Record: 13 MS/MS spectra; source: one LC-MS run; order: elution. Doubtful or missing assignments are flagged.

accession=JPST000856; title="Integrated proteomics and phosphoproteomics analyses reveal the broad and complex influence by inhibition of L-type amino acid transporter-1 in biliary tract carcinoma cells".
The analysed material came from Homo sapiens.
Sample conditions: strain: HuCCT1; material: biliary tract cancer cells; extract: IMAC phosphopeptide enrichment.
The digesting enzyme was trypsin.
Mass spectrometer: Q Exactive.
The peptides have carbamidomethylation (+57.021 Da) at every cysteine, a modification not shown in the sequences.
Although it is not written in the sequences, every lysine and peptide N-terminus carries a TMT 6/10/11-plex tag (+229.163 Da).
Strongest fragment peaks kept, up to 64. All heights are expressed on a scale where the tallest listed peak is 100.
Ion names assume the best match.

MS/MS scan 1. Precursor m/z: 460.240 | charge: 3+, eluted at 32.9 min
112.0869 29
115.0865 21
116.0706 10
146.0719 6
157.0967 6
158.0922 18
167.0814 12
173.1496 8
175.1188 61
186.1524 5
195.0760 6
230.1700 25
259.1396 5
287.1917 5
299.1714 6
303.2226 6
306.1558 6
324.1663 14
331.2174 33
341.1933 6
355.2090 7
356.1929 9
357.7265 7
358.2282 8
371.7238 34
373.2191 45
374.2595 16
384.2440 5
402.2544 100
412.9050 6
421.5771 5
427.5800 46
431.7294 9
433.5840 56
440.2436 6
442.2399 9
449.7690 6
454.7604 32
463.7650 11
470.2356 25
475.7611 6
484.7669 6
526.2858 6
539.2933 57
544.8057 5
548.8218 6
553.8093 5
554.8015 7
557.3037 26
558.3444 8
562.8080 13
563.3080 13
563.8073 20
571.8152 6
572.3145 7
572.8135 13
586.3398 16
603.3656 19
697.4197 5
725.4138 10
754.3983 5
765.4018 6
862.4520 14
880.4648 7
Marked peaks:
m/z 175.12: y1 +R
m/z 373.22: y3 +PT
m/z 331.22: b1 +T
m/z 402.25: b2 +A
m/z 586.34: b4 +PS
m/z 371.72: b5++ +R
m/z 158.09: y1-NH3
m/z 259.14: y2-NH3
m/z 355.21: y3-H2O
m/z 356.19: y3-NH3
m/z 442.24: y4-H3PO4
m/z 539.29: y5-H3PO4
m/z 440.24: y8-H3PO4++
m/z 475.76: y9-H3PO4++
m/z 384.24: b2-H2O
m/z 725.41: b5-NH3
m/z 454.76: b7-H3PO4++
m/z 553.81: b9-H3PO4++
m/z 303.22: a1
m/z 374.26: a2
m/z 558.34: a4
m/z 427.58: precursor-H3PO4+++
m/z 341.19: internal PSR
m/z 112.09: imm(R-NH3)
m/z 230.17: tag ion
Top candidate: TAPSRPS[Phospho]PTR, firm, 99%
Molecular formula: C52[13C]4H97N17[15N]O20P
Theoretical neutral mass: 1377.6969 Da
Matched intensity: 59%
Order not shown by the fragments: P3-S4, P6-S7, P8-T9

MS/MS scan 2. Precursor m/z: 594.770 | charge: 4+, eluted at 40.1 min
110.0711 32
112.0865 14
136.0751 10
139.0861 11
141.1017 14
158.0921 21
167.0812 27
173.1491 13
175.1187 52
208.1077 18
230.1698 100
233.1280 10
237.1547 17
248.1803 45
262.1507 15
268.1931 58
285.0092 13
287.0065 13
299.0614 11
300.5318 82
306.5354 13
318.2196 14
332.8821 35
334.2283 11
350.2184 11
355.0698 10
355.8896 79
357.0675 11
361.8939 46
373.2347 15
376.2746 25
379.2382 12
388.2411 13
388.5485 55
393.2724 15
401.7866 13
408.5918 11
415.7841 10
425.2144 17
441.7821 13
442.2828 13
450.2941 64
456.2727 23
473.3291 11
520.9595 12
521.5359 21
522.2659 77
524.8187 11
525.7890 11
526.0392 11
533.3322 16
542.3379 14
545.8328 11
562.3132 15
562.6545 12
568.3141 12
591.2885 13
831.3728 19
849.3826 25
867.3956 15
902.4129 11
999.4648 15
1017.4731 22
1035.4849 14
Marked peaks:
m/z 175.12: y1 +R
m/z 262.15: y2 +S
m/z 425.21: y3 +Y
m/z 522.27: y4 +P
m/z 237.15: b2++ +SR
m/z 415.78: b3++ +K
m/z 158.09: y1-NH3
m/z 591.29: y5-H3PO4
m/z 849.38: y9-H3PO4
m/z 1017.47: y11-H3PO4
m/z 456.27: b2-NH3
m/z 450.29: b4-H3PO4++
m/z 112.09: imm(R-NH3)
m/z 136.08: imm(Y)
m/z 230.17: tag ion
Top candidate: SRKS[Phospho]PS[Phospho]PAGGGSS[Phospho]PYSR, fair, 80%

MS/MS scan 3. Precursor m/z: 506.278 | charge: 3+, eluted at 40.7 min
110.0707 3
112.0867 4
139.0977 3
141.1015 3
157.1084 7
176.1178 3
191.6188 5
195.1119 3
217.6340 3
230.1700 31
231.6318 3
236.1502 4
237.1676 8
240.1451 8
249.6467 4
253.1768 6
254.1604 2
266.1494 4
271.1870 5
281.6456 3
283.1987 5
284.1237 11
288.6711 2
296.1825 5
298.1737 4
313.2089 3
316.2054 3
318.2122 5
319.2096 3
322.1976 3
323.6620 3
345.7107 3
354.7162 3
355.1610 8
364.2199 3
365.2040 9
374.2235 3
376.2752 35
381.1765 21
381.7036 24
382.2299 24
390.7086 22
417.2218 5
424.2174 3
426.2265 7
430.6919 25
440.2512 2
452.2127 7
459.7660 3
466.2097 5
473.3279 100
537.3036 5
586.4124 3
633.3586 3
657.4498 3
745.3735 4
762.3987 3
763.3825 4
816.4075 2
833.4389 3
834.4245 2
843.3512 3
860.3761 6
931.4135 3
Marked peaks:
m/z 376.28: y1 +K
m/z 473.33: y2 +P
m/z 237.17: y2++
m/z 586.41: y3 +L
m/z 657.45: y4 +A
m/z 374.22: b2 +GS
m/z 430.69: b5++ +S[Phospho]YR
m/z 931.41: b6 +A
m/z 466.21: b6++
m/z 843.35: b5-NH3
m/z 381.70: b5-H3PO4++
m/z 833.44: b6-H3PO4
m/z 417.22: b6-H3PO4++
m/z 112.09: imm(R-NH3)
m/z 230.17: tag ion
Top candidate: GSS[Phospho]YRALPK, good, 85%; alternatively GSSY[Phospho]RALPK, speculative, 10%
Same sequence; the site is what is uncertain.
Molecular formula: C59[13C]8H112N15[15N]2O20P
Theoretical neutral mass: 1515.8216 Da
Matched intensity: 49%
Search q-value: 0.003
Order not shown by the fragments: G1-S2, S3-R5

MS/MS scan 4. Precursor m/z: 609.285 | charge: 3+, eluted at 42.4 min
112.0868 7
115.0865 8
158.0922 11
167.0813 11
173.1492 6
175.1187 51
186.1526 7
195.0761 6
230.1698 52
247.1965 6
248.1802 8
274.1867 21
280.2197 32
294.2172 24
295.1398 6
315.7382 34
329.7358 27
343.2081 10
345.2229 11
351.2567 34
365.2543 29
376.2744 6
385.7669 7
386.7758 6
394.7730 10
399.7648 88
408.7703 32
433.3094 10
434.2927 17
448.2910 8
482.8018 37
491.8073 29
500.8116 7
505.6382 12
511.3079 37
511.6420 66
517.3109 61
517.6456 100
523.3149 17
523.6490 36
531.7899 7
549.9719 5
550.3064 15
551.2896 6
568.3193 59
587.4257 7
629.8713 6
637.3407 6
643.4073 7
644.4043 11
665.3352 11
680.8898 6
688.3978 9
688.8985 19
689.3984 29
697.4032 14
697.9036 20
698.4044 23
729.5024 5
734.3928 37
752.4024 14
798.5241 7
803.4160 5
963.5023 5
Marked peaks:
m/z 175.12: y1 +R
m/z 274.19: y2 +V
m/z 587.43: b1 +K
m/z 294.22: b1++
m/z 329.74: b2++ +A
m/z 729.50: b3 +A
m/z 365.25: b3++
m/z 158.09: y1-NH3
m/z 343.21: y3-H3PO4
m/z 568.32: y5-H3PO4
m/z 798.52: b4-H3PO4
m/z 399.76: b4-H3PO4++
m/z 448.29: b5-H3PO4++
m/z 531.79: b6-H3PO4++
m/z 112.09: imm(R-NH3)
m/z 230.17: tag ion
Top candidate: KAAS[Phospho]PS[Phospho]PQS[Phospho]VR, good, 95%
Molecular formula: C63[13C]8H125N18[15N]2O29P3
Theoretical neutral mass: 1824.8343 Da
Matched intensity: 31%
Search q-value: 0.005
Order not shown by the fragments: S4-S9

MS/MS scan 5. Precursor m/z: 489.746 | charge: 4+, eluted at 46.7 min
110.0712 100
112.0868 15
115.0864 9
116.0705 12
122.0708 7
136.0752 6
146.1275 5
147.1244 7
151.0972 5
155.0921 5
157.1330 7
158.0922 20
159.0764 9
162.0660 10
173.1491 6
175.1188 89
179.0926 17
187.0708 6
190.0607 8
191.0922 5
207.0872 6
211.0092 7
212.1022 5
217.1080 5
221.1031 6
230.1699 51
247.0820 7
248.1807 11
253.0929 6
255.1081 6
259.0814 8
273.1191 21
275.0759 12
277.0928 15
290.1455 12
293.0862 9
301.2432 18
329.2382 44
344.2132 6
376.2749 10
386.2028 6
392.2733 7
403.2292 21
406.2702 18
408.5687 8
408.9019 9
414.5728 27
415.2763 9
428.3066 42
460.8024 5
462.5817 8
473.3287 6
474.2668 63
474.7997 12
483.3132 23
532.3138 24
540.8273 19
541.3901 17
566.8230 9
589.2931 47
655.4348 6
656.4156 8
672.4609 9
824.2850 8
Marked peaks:
m/z 175.12: y1 +R
m/z 290.15: y2 +D
m/z 403.23: y3 +L
m/z 474.27: y4 +A
m/z 589.29: y5 +D
m/z 329.24: b1 +V
m/z 428.31: b2 +V
m/z 541.39: b3 +L
m/z 655.43: b4 +N
m/z 406.27: b5++ +R
m/z 474.80: b6++ +H
m/z 532.31: b7++ +N[Deamidated]
m/z 158.09: y1-NH3
m/z 273.12: y2-NH3
m/z 386.20: y3-NH3
m/z 566.82: b8-H3PO4++
m/z 301.24: a1
m/z 159.08: internal DA-CO
m/z 187.07: internal DA
m/z 253.09: internal HN[Deamidated]
m/z 110.07: imm(H)
m/z 112.09: imm(R-NH3)
m/z 230.17: tag ion
Top candidate: VVLNRHN[Deamidated]S[Phospho]HDALDR, good, 85%
Molecular formula: C76[13C]4H132N26[15N]O28P
Theoretical neutral mass: 1954.9577 Da
Matched intensity: 64%
Order not shown by the fragments: S8-H9

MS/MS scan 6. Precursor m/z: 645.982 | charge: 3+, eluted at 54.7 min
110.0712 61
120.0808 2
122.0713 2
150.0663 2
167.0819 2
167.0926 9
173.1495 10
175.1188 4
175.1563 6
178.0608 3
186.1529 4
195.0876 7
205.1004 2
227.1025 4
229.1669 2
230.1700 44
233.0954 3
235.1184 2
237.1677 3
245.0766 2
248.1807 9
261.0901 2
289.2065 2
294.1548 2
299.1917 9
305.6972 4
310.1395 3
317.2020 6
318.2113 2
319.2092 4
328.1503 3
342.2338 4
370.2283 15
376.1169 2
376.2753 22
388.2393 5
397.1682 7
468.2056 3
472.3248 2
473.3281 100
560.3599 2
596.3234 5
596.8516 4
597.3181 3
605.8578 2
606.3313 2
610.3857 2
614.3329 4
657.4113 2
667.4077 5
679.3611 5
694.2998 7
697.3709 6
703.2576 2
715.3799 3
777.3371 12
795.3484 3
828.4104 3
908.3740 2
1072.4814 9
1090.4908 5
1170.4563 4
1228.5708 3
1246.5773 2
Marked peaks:
m/z 376.28: y1 +K
m/z 473.33: y2 +P
m/z 237.17: y2++
m/z 610.39: y3 +H
m/z 305.70: y3++
m/z 667.41: y4 +G
m/z 397.17: b1 +S[Phospho]
m/z 468.21: b2 +A
m/z 694.30: b4 +PE
m/z 795.35: b5 +T
m/z 1170.46: b8 +MED
m/z 370.23: b2-H3PO4
m/z 596.32: b4-H3PO4
m/z 697.37: b5-H3PO4
m/z 777.34: b5-H2O
m/z 828.41: b6-H3PO4
m/z 908.37: b6-H2O
m/z 1072.48: b8-H3PO4
m/z 1228.57: b10-H3PO4
m/z 167.09: internal GH-CO
m/z 195.09: internal GH
m/z 205.10: internal TM-CO
m/z 227.10: internal PE
m/z 233.10: internal TM
m/z 235.12: internal HP
m/z 245.08: internal ED
m/z 261.09: internal ME
m/z 294.15: internal VGH
m/z 310.14: internal PET-H2O
m/z 328.15: internal PET
m/z 376.12: internal MED
m/z 703.26: internal PETMED
m/z 110.07: imm(H)
m/z 230.17: tag ion
Top candidate: S[Phospho]APETMEDVGHPK, firm, 99%
Molecular formula: C74[13C]8H133N18[15N]2O29PS
Theoretical neutral mass: 1934.9215 Da
Matched intensity: 76%
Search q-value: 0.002
Order not shown by the fragments: P3-E4, M6-D8

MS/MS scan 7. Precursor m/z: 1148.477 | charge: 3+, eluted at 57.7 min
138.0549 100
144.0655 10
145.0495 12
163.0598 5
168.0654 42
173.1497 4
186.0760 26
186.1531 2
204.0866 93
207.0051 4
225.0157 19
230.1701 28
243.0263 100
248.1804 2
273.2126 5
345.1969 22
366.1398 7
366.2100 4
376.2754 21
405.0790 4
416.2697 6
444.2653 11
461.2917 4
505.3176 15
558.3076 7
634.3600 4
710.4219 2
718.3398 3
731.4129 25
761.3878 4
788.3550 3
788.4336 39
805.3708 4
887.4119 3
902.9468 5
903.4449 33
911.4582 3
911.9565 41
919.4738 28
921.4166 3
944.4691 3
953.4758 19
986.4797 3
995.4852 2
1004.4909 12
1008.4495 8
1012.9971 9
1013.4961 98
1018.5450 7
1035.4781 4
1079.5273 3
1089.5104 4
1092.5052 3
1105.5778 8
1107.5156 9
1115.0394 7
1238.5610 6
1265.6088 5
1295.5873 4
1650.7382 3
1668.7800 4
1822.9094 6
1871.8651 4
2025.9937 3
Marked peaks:
m/z 376.28: y1 +K
m/z 505.32: y2 +E
m/z 634.36: y3 +E
m/z 731.41: y4 +P
m/z 366.21: y4++
m/z 788.43: y5 +G
m/z 230.17: tag ion
Top candidate: SSEEGPGDS[Phospho]AS[Phospho]PVFTAPAES[Phospho]EGPGPEEK, speculative, 30%; alternatively SSEEGPGDSAS[Phospho]PVFT[Phospho]APAES[Phospho]EGPGPEEK, speculative, 10%; alternatively SS[Phospho]EEGPGDSAS[Phospho]PVFTAPAES[Phospho]EGPGPEEK, speculative, 5%
Same sequence; the site is what is uncertain.

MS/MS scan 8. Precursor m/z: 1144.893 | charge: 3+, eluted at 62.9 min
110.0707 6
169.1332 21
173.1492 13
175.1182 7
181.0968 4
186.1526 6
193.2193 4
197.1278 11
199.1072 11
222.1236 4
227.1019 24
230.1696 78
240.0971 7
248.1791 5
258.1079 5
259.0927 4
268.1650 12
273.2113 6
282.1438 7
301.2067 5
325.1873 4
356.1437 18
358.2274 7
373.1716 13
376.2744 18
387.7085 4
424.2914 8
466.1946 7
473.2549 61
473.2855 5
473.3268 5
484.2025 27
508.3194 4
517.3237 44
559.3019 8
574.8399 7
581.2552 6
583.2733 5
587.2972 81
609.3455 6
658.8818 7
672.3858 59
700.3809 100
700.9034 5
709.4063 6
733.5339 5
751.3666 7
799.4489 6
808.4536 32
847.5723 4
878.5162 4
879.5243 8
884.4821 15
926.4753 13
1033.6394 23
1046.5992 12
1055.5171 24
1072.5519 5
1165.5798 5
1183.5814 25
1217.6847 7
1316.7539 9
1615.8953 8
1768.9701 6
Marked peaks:
m/z 376.27: y1 +K
m/z 733.53: y2 +K
m/z 847.57: y3 +N
m/z 424.29: y3++
m/z 1033.64: y5 +GE
m/z 517.32: y5++
m/z 574.84: y6++ +D
m/z 301.21: b1 +A
m/z 358.23: b2 +G
m/z 473.25: b3 +D
m/z 587.30: b4 +N
m/z 700.38: b5 +I
m/z 926.48: b7 +PE
m/z 1055.52: b8 +E
m/z 1183.58: b9 +Q
m/z 508.32: y5-H2O++
m/z 1217.68: y7-H3PO4
m/z 609.35: y7-H3PO4++
m/z 1316.75: y8-H3PO4
m/z 658.88: y8-H3PO4++
m/z 709.41: y9-H3PO4++
m/z 1615.90: y11-H3PO4
m/z 808.45: y11-H3PO4++
m/z 273.21: a1
m/z 559.30: a4
m/z 672.39: a5
m/z 169.13: internal PV-CO
m/z 181.10: internal PT-H2O
m/z 197.13: internal PV
m/z 199.11: internal PT
m/z 227.10: internal PE
m/z 240.10: internal EQ-H2O
m/z 258.11: internal EQ
m/z 259.09: internal EE
m/z 268.17: internal PVA
m/z 325.19: internal NIP
m/z 356.14: internal PEE
m/z 484.20: internal PEEQ
m/z 581.26: internal PEEQP
m/z 230.17: tag ion
Top candidate: AGDNIPEEQPVAST[Phospho]PTTVS[Phospho]DGENKK with an M+1 precursor, fair, 75%; alternatively AGDNIPEEQPVAS[Phospho]TPTTVS[Phospho]DGENKK with an M+1 precursor, speculative, 20%
Same sequence; the site is what is uncertain.

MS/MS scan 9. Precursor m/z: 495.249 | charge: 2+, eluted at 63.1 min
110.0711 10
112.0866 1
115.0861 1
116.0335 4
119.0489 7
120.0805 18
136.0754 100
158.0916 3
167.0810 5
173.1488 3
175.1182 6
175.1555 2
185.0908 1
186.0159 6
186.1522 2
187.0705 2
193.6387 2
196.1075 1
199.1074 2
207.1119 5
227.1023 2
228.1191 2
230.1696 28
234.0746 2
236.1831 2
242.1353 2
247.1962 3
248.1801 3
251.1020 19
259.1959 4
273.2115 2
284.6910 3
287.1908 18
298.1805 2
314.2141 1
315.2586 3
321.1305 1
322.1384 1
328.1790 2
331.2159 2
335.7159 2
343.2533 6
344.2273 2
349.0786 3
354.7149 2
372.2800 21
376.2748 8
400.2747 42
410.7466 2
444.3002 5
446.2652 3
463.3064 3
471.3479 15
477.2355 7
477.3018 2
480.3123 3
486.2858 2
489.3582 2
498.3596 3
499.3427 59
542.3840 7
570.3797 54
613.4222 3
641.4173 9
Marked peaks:
m/z 186.02: y1 +S[Phospho]
m/z 349.08: y2 +Y
m/z 287.19: b1 +G
m/z 400.27: b2 +L
m/z 499.34: b3 +V
m/z 570.38: b4 +A
m/z 641.42: b5 +A
m/z 251.10: y2-H3PO4
m/z 322.14: y3-H3PO4
m/z 259.20: a1
m/z 372.28: a2
m/z 471.35: a3
m/z 542.38: a4
m/z 613.42: a5
m/z 136.08: imm(Y)
m/z 230.17: tag ion
Top candidate: GLVAAYS[Phospho], firm, 99%
Molecular formula: C39[13C]4H70N8[15N]O15P
Theoretical neutral mass: 988.4834 Da
Matched intensity: 71%
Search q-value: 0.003
Order not shown by the fragments: none

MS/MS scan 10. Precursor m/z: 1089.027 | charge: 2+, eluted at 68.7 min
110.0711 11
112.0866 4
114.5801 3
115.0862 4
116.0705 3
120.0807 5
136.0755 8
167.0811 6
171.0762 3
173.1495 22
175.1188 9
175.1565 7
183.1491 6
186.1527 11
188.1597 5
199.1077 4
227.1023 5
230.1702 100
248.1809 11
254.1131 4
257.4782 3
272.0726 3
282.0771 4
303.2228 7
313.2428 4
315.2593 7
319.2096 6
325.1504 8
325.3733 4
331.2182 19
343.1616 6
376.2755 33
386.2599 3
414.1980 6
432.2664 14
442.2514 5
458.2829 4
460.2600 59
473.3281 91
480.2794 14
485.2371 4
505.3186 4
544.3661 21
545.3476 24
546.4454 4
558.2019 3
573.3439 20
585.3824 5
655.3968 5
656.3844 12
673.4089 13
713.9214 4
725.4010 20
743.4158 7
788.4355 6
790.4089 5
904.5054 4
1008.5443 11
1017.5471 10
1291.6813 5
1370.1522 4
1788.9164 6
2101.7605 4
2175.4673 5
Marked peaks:
m/z 376.28: y1 +K
m/z 473.33: y2 +P
m/z 544.37: y3 +A
m/z 673.41: y4 +E
m/z 788.44: y5 +D
m/z 331.22: b1 +T
m/z 460.26: b2 +E
m/z 573.34: b3 +I
m/z 1017.55: b7
m/z 655.40: y4-H2O
m/z 656.38: y4-NH3
m/z 442.25: b2-H2O
m/z 743.42: b5-CH4SO
m/z 303.22: a1
m/z 432.27: a2
m/z 545.35: a3
m/z 136.08: imm(Y)
m/z 230.17: tag ion
Top candidate: TEIM[Oxidation]SPLY[Phospho]QDEAPK with an M+1 precursor, tentative, 60%; alternatively TEIM[Oxidation]S[Phospho]PLYQDEAPK with an M+1 precursor, speculative, 25%; alternatively TEIM[Oxidation]SPLY[Phospho]Q[Deamidated]DEAPK, speculative, 15%

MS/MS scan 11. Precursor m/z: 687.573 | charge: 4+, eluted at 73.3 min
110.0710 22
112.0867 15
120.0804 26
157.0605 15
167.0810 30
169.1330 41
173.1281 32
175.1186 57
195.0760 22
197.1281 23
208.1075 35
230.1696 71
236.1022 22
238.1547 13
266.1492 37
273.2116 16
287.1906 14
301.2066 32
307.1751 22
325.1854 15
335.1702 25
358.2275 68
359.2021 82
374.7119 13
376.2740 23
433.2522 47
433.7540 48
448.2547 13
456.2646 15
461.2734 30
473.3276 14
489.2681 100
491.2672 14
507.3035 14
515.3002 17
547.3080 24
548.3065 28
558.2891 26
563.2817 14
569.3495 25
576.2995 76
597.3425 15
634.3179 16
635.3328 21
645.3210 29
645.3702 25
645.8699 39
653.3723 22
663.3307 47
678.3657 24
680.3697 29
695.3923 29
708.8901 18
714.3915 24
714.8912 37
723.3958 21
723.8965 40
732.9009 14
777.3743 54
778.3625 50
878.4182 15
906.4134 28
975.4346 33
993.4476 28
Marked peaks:
m/z 175.12: y1 +R
m/z 359.20: y3 +PS
m/z 301.21: b1 +A
m/z 358.23: b2 +G
m/z 489.27: b3 +M
m/z 576.30: b4 +S
m/z 663.33: b5 +S
m/z 777.37: b6 +N
m/z 906.41: b7 +Q[Deamidated]
m/z 993.45: b8 +S
m/z 695.39: y6-H3PO4
m/z 433.25: y8-H3PO4++
m/z 547.31: y10-H3PO4++
m/z 645.37: y12-H3PO4++
m/z 558.29: b4-H2O
m/z 645.32: b5-H2O
m/z 975.43: b8-H2O
m/z 273.21: a1
m/z 461.27: a3
m/z 548.31: a4
m/z 635.33: a5
m/z 878.42: a7
m/z 169.13: internal PV-CO
m/z 197.13: internal PV
m/z 112.09: imm(R-NH3)
m/z 230.17: tag ion
m/z 433.75: y8-H3PO4++ M+1
m/z 645.87: y12-H3PO4++ M+1
Top candidate: AGMSSNQ[Deamidated]SISS[Phospho]PVLDAVPRT[Phospho]PSR, tentative, 50%; alternatively AGMSSN[Deamidated]QSISS[Phospho]PVLDAVPRT[Phospho]PSR, speculative, 35%

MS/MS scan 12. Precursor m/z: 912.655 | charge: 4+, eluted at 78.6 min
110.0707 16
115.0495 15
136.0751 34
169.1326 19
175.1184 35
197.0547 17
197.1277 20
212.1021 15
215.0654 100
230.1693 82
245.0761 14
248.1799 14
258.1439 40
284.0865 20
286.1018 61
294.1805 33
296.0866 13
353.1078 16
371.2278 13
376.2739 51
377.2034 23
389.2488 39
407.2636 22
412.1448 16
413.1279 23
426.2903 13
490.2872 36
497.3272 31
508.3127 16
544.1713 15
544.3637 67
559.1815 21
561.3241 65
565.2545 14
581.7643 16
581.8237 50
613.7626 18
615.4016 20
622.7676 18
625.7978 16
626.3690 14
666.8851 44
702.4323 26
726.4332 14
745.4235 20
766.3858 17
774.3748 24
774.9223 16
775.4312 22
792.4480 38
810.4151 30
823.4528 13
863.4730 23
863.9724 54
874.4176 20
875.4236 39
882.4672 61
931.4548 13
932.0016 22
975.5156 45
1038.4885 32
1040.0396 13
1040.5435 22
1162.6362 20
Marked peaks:
m/z 175.12: y1 +R
m/z 389.25: y3 +TL
m/z 745.42: y6 +LQN[Deamidated]
m/z 975.52: y8 +TE
m/z 666.89: y9++ +K
m/z 774.92: y11++ +TD
m/z 882.47: y13++ +SQ
m/z 932.00: y14++ +V
m/z 377.20: b1 +M[Oxidation]
m/z 490.29: b2 +L
m/z 561.32: b3 +A
m/z 426.29: b2-CH4SO
m/z 497.33: b3-CH4SO
m/z 626.37: b4-CH4SO
m/z 874.42: b6-H2O
m/z 230.17: tag ion
m/z 775.43: y11++ M+1
Top candidate: M[Oxidation]LAESDES[Phospho]GDEES[Phospho]VSQTDKTELQN[Deamidated]TLR, speculative, 35%

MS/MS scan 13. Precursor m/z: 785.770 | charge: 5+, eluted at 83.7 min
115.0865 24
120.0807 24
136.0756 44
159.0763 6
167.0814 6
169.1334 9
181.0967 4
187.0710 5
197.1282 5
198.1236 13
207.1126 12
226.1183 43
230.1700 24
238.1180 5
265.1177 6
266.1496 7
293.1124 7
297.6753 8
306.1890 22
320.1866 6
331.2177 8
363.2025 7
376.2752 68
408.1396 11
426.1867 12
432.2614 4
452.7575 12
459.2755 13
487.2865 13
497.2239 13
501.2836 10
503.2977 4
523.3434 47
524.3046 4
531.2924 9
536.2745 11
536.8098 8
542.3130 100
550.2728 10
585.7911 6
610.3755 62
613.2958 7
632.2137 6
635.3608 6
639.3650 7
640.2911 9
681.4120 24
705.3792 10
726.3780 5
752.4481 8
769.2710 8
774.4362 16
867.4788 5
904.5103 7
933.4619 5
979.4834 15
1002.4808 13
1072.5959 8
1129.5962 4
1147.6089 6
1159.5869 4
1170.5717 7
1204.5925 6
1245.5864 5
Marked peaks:
m/z 376.28: y1 +K
m/z 523.34: y2 +F
m/z 610.38: y3 +S
m/z 681.41: y4 +A
m/z 752.45: y5 +A
m/z 867.48: y6 +D
m/z 1159.59: y8 +YE
m/z 331.22: b1 +T
m/z 459.28: b2 +Q
m/z 640.29: b3 +T[Phospho]
m/z 933.46: b6 +PPV
m/z 979.48: y7-NH3
m/z 542.31: b3-H3PO4
m/z 639.37: b4-H3PO4
m/z 1002.48: b7-H3PO4
m/z 1170.57: b9-H3PO4
m/z 159.08: internal AS
m/z 169.13: internal PV-CO
m/z 187.07: internal DA
m/z 197.13: internal PV
m/z 198.12: internal PQ-CO
m/z 226.12: internal PQ
m/z 265.12: internal YE-CO
m/z 266.15: internal PAP
m/z 293.11: internal YE
m/z 408.14: internal YED
m/z 613.30: internal PTEER
m/z 726.38: internal PTEERL
m/z 120.08: imm(F)
m/z 136.08: imm(Y)
m/z 230.17: tag ion
Top candidate: TQT[Phospho]PPVS[Phospho]PAPQPTEERLPSS[Phospho]PVYEDAASFK, tentative, 60%; alternatively TQT[Phospho]PPVS[Phospho]PAPQPTEERLPS[Phospho]SPVYEDAASFK, speculative, 15%; alternatively TQT[Phospho]PPVS[Phospho]PAPQPT[Phospho]EERLPSSPVYEDAASFK, speculative, 10%
Same sequence; the site is what is uncertain.